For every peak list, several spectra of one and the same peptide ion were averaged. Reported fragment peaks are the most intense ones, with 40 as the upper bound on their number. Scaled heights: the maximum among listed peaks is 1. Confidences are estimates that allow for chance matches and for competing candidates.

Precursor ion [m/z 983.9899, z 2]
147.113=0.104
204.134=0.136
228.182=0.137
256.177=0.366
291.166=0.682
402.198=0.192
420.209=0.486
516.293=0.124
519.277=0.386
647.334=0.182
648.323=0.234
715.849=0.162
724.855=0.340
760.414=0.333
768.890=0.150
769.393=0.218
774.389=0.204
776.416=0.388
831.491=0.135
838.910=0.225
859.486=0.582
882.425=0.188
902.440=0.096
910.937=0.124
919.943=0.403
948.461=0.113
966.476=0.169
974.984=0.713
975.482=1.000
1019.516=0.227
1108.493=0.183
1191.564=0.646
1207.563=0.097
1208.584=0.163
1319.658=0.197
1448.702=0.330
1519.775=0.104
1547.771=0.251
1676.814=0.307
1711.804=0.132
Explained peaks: y(1) +K = 147.113; y(2) +G = 204.134; y(3) +S = 291.166; y(4) +E = 420.209; y(5) +V = 519.277; y(6) +E = 648.323; y(7) +K = 776.416; y(9) +GD = 948.461; y(10) +C(cam) = 1108.493; y(11) +V = 1207.563; y(15) = 1711.804; b(2) +RV = 256.177; b(4) +PY = 516.293; b(5) +M = 647.334; b(6) +L = 760.414; b(7) +V = 859.486; b(8) +C(cam) = 1019.516; b(10) +GD = 1191.564; b(11) +K = 1319.658; b(12) +E = 1448.702; b(12)++ = 724.855; b(13) +V = 1547.771; b(13)++ = 774.389; b(14) +E = 1676.814; b(14)++ = 838.910; b(15)++ +S = 882.425; b(16)++ +G = 910.937; y(4)-H2O = 402.198; b(12)-H2O++ = 715.849; a(2) = 228.182; a(7) = 831.491; a(13) = 1519.775; prec-H2O++ = 974.984; prec-NH3++ = 975.482
First choice: RVPYMLVC(cam)GDKEVESGK
How sure: 0.99
Formula: C84H139N23O27S2
Calculated mass: 1965.9652 Da
Backbone bonds with an ion: 13 of 16
Source protein: Threonine--tRNA ligase (thrS, P0A8M3)
Position in protein: 589-605
Organism: Escherichia coli
Order not fixed by the main ion series: R1-V2, P3-Y4, G9-D10

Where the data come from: Source organism: Escherichia coli. Precursor fragmentation: HCD.